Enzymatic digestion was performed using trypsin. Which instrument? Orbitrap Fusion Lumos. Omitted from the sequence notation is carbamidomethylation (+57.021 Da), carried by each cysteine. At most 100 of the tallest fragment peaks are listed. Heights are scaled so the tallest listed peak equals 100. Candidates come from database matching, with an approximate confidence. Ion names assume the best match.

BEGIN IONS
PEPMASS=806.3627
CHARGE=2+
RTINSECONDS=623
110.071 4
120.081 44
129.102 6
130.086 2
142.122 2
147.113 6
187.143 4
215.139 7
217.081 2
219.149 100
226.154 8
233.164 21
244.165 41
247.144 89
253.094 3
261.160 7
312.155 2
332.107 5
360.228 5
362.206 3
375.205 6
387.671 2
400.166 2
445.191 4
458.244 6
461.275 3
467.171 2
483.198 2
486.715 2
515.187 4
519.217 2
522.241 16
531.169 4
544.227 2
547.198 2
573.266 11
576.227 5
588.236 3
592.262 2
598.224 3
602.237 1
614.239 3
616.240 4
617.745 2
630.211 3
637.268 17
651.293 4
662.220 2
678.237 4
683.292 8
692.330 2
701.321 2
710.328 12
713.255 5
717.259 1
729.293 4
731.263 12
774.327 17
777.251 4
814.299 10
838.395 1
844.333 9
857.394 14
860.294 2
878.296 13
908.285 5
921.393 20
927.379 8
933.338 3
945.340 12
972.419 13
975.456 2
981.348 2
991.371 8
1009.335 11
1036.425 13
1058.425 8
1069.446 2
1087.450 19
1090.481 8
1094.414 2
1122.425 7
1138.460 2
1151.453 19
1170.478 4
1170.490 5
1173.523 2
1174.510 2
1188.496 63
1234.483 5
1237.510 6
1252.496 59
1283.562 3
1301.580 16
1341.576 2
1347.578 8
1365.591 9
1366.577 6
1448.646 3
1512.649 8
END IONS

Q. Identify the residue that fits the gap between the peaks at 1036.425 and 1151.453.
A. Delta = 115.028; match: aspartate (D) (residue mass 115.027).

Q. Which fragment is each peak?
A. immonium H (110.071), immonium F (120.081), y1-H2O (129.102), y1-NH3 (130.086), y1 (147.113), IT-CO internal (187.143), IT internal (215.139), TD internal (217.081), a2 (219.149), y2-H2O (226.154), FI-CO internal (233.164), y2 (244.165), b2 (247.144), HD internal (253.094), FI internal (261.160), TDD internal (332.107), b3 (360.228), FIT internal (362.206), y3 (375.205), y6^2+ (387.671), ITDD internal (445.191), y4-CH4SO (458.244), b4 (461.275), DDFH internal (515.187), y4 (522.241), HDM[Oxidation]M internal (531.169), y9-CH4SO^2+ (544.227), FHDM[Oxidation] internal (547.198), y5-CH4SO (573.266), y9^2+ (576.227), y10-H2O^2+ (617.745), y5 (637.268), y11-CH4SO^2+ (651.293), y11^2+ (683.292), y6-CH4SO (710.328), y6 (774.327), b7 (838.395), y7-CH4SO (857.394), y7 (921.393), y8-CH4SO (972.419), b8 (975.456), y8 (1036.425), y9-CH4SO (1087.450), b9 (1090.481), y9 (1151.453), b10-CH4SO (1173.523), y10-CH4SO (1188.496), y10-H2O (1234.483), b10 (1237.510), y10 (1252.496), y11-CH4SO (1301.580), y11-H2O (1347.578), y11 (1365.591), y12-CH4SO (1448.646), y12 (1512.649)

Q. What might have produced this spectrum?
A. VFITDDFHDM[Oxidation]MPK (very high, 99%)

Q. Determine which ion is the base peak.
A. The peak at m/z 219.149 is a2: the first 2 residues (VF), charge 1+, minus CO.

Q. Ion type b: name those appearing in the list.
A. b2, b3, b4, b7, b8, b9 and b10.

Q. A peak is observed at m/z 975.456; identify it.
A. The peak at m/z 975.456 is assigned to b8, which represents the first 8 residues (VFITDDFH), charge 1+.